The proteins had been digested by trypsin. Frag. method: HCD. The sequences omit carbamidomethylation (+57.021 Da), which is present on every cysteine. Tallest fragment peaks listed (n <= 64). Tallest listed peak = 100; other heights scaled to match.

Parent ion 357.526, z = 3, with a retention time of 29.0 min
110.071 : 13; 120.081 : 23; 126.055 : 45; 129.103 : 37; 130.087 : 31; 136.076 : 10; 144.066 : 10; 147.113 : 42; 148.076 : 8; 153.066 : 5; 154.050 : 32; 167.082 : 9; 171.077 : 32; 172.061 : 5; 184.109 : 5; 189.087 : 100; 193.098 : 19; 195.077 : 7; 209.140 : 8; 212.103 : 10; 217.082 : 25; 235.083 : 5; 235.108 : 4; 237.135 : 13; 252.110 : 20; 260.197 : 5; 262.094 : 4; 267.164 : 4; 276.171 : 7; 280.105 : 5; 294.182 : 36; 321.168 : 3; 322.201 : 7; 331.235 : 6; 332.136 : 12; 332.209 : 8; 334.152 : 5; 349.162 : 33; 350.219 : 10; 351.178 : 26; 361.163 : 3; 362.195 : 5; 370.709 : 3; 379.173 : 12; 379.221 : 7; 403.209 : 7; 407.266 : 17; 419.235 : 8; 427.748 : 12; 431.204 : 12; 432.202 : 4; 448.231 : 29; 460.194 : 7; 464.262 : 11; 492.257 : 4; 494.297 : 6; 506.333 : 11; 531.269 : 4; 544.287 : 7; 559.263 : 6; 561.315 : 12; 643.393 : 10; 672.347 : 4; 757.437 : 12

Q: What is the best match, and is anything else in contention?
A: {"SEPNHVIFK": "99%"}

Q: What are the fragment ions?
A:
110.071 → immonium H
120.081 → immonium F
129.103 → y1-H2O
130.087 → y1-NH3
147.113 → y1
189.087 → a2
217.082 → b2
276.171 → y2-H2O
294.182 → y2
322.201 → y5^2
349.162 → internal-PNH
350.219 → internal-HVI
351.178 → internal-NHV
370.709 → y6-NH3^2
379.221 → y6^2
407.266 → y3
419.235 → y7-NH3^2
427.748 → y7^2
448.231 → internal-PNHV
464.262 → internal-NHVI
506.333 → y4
561.315 → internal-PNHVI
643.393 → y5
757.437 → y6

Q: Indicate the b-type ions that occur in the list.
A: b2.